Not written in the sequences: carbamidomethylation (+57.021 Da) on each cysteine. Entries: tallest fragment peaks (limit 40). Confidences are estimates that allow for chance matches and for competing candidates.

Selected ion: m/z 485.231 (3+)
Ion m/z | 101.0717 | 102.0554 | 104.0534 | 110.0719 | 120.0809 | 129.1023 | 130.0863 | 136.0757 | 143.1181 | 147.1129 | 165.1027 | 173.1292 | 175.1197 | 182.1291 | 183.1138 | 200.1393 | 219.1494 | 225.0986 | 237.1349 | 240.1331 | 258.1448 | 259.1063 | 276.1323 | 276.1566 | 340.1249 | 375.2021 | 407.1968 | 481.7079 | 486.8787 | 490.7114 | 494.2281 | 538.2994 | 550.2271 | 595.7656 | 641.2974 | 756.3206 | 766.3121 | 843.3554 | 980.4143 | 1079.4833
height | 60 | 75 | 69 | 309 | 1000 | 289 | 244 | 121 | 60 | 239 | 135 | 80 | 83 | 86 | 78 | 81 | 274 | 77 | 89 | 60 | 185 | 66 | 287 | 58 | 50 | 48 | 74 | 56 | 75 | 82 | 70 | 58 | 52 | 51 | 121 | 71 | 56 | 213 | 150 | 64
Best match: VFQVHSDFSMEK
Confidence in the match: high, 99%
Theoretical neutral mass: 1452.6708 Da | Share of listed intensity explained: 80% | Backbone bonds with an ion: 9 of 11 | Source protein: Nuclear pore membrane glycoprotein 210-like (NUP210L, Q5VU65)
Assigned peaks:
147.11	y1
276.16	y2
407.20	y3
494.23	y4
641.30	y5
756.32	y6
843.36	y7
980.41	y8
490.71	y8(2+)
1079.48	y9
375.20	b3
129.10	y1-H2O
130.09	y1-NH3
258.14	y2-H2O
481.71	y8-H2O(2+)
595.77	y10-NH3(2+)
219.15	a2
225.10	int(HS)
237.13	int(VH)
276.13	int(FQ)
340.12	int(HSD)
101.07	Imm-Q
102.06	Imm-E
104.05	Imm-M
110.07	Imm-H
120.08	Imm-F

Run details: The origin of the sample is Homo sapiens. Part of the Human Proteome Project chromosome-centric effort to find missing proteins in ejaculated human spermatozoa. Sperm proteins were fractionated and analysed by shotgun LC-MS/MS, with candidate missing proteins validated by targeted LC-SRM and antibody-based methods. Recorded for this sample: material: ejaculated spermatozoa. Proteolysis was carried out with trypsin. The experiment used HCD for fragmentation.